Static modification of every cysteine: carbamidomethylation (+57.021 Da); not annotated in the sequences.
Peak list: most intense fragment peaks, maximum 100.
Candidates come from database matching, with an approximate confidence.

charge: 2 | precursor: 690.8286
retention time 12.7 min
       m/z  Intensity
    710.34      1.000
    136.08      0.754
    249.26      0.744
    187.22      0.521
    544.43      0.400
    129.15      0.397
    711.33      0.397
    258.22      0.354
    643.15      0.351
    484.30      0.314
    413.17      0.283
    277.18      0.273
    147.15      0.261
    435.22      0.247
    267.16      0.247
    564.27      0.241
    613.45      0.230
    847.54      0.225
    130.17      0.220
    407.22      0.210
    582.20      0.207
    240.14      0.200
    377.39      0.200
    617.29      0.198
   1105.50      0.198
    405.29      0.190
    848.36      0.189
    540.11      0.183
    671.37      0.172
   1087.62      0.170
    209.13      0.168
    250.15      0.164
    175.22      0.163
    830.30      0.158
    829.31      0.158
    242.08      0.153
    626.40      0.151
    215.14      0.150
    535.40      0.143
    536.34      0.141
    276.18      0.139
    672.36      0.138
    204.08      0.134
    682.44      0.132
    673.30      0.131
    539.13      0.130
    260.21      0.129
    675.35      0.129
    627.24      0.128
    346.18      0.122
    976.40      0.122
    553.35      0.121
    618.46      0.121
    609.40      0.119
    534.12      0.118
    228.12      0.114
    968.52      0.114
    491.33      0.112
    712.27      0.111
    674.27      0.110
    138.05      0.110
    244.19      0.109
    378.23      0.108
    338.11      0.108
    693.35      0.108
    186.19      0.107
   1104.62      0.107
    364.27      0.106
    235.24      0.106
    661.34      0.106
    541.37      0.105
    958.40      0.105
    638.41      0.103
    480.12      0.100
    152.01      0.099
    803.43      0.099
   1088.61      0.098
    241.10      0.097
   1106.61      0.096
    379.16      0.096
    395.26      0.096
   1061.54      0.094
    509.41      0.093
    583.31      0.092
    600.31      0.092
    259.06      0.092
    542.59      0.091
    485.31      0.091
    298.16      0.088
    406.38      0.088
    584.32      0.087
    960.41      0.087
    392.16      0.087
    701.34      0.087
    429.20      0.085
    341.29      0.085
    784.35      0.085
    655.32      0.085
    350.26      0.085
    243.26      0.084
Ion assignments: y1 (147.15), y2 (276.18), y3 (413.17), y4 (484.30), y5 (613.45), y6 (710.34), y7 (847.54), y8 (976.40), y9 (1104.62), b2 (277.18), b3 (405.29), b5 (671.37), b8 (968.52), b9 (1105.50), y1-H2O (129.15), y2-H2O (258.22), y3-H2O (395.26), y6-NH3 (693.35), a2 (249.26), y4 isotope (485.31), y6 isotope (711.33), b9 isotope (1106.61)
Proposed sequence: YLQEHPEAHEK (99%)
PTMs: none; Molecular formula: C61H89N17O20; Precursor error: -3.1 ppm; Intensity explained: 34%; Organism: Homo sapiens; Precursor neutral mass: 1379.643 Da

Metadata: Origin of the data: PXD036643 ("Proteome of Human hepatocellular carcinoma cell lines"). The sample originates from Homo sapiens. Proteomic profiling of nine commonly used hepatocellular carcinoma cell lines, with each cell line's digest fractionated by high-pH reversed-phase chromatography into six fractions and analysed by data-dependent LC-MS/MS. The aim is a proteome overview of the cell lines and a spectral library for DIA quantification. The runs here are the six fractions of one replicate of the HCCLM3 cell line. Conditions of this sample: run type: fraction series; strain: HCCLM3; material: cultured cells; health: hepatocellular carcinoma; medium: DMEM with 10% fetal bovine serum; extract: whole-cell lysate tryptic peptides, high-pH reversed-phase fractionated; fraction: 1. Proteins were cut into peptides with trypsin. Instrument and fragmentation method: Q Exactive HF, HCD. Low-resolution MS/MS; allow 0.5 m/z on fragment masses.